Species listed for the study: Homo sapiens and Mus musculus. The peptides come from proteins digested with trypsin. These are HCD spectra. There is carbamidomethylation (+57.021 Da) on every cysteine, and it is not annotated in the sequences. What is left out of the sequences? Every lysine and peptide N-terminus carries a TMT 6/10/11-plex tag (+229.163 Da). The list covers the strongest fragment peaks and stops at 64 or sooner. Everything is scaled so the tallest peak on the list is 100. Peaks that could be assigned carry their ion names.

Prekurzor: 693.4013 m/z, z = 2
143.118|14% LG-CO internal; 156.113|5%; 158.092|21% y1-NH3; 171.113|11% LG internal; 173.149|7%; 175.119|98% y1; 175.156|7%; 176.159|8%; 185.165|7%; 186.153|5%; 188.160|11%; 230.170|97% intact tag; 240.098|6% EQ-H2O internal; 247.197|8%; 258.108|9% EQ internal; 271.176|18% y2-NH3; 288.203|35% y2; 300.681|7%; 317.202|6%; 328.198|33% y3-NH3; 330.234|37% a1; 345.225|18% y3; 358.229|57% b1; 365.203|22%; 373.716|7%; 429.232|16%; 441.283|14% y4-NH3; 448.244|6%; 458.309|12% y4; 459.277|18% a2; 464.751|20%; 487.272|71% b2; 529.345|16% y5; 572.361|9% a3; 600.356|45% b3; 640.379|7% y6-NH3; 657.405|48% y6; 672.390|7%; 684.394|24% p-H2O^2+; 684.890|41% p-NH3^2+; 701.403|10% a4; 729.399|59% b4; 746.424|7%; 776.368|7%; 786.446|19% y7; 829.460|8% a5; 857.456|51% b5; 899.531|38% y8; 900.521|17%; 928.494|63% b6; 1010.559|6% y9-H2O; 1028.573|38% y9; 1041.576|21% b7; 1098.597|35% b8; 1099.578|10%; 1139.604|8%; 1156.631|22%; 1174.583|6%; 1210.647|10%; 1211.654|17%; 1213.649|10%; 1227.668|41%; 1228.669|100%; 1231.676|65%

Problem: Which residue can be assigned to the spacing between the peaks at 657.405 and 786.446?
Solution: The step is 129.041; glutamate (E) has residue mass 129.043 and matches it.

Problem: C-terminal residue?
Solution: Arginine [R].

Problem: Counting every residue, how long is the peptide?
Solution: Length: 10 residues.

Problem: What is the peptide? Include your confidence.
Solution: QELEQALGIR, 0.99

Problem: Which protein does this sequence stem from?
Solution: SWI/SNF-related matrix-associated actin-dependent regulator of chromatin subfamily D member 1 (SMARCD1, Q96GM5, Homo sapiens), residues 504 to 513 (other genes whose proteins hold it: 1).

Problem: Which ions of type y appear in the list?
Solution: y1, y2, y3, y4, y5, y6, y7, y8 and y9.

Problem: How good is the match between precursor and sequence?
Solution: Calculation gives m/z 693.4011, hence an error of +0.2 ppm.